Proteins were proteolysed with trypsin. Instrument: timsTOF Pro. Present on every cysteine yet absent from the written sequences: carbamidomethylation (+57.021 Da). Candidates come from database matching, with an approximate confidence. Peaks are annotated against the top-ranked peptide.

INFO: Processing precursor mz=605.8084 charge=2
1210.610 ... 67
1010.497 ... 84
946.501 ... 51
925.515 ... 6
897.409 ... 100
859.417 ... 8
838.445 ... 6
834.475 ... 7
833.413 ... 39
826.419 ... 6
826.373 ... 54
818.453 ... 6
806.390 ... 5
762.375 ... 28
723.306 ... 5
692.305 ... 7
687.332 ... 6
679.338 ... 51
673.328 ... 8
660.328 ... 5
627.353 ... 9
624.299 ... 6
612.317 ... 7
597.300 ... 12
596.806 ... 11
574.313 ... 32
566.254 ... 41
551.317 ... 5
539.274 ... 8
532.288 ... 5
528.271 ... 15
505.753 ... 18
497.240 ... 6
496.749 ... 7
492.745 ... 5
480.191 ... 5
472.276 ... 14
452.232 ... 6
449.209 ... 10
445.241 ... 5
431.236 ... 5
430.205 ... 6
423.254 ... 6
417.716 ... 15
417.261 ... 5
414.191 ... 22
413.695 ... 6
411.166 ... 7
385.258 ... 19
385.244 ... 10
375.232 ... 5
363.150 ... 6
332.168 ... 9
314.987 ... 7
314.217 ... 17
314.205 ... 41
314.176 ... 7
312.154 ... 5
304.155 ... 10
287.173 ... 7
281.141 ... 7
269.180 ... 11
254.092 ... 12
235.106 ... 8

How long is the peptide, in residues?
Residue count: 10.

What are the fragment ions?
| m/z | ion |
|---|---|
| 566.25 | y4+ |
| 679.34 | y5+ +L |
| 826.37 | y6+ +M[Oxidation] |
| 413.70 | y6++ |
| 897.41 | y7+ +A |
| 449.21 | y7++ |
| 1010.50 | y8+ +L |
| 505.75 | y8++ |
| 314.21 | b3+ +SLL |
| 385.24 | b4+ +A |
| 532.29 | b5+ +M[Oxidation] |
| 762.38 | y6-CH4SO+ |
| 833.41 | y7-CH4SO+ |
| 946.50 | y8-CH4SO+ |
| 496.75 | y8-H2O++ |
| 497.24 | y8-NH3++ |
| 627.35 | b6-H2O+ |
| 596.81 | p-H2O++ |
| 597.30 | p-NH3++ |
| 1210.61 | p+ |

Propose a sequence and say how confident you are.
1. SLLAM[Oxidation]LDFER, 0.99